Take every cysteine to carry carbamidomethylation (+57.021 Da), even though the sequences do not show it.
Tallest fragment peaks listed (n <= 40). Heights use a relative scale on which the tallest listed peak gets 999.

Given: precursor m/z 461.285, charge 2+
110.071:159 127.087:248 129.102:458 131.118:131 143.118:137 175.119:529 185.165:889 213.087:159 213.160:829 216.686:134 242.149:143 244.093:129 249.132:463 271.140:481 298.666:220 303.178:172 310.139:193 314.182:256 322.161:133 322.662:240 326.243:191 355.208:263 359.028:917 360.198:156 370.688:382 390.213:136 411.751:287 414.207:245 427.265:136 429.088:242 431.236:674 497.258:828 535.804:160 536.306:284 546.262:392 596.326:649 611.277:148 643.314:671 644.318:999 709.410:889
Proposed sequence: VLLVHNAR - 99%
Elemental formula: C41H72N14O10 | Theoretical neutral mass: 920.5556 Da | Matched intensity: 43% | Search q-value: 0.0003 | Protein: 60s ribosomal protein l32 (A0A0F7SUB6) | Protein positions: 71-78 | Organism: Phaffia rhodozyma
Fragment annotation:
- 110.071: Imm-H
- 175.119: y1
- 185.165: a2
- 213.160: b2
- 249.132: y4 2+
- 298.666: y5 2+
- 326.243: b3
- 355.208: y6 2+
- 360.198: y3
- 411.751: y7 2+
- 497.258: y4
- 596.326: y5
- 709.410: y6

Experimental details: The sample derives from Phaffia rhodozyma. Sample conditions: strain: CBS 6938; genotype: wild type; material: cells; time: 12 h culture; extract: K-ε-GG ubiquitin remnant peptide enrichment. Protease used: trypsin. Note that the data were acquired on Q Exactive HF-X with HCD fragmentation.